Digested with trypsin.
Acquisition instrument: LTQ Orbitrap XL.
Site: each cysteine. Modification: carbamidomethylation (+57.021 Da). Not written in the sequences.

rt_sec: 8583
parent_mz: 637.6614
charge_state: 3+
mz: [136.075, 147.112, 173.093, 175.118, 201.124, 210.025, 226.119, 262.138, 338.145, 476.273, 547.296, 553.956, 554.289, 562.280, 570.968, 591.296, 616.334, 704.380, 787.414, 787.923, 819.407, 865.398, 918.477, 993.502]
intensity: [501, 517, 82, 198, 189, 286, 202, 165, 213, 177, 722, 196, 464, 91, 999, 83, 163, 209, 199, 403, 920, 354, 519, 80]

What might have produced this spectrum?
AEHGLELDKVDIDLTDK (firm)

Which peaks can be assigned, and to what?
- 147.112: y1
- 173.093: a2
- 262.138: y2
- 338.145: b3
- 476.273: y4
- 570.968: y15 3+
- 591.296: y5
- 704.380: y6
- 787.414: y14 2+
- 819.407: y7
- 865.398: b8
- 918.477: y8
- 993.502: b9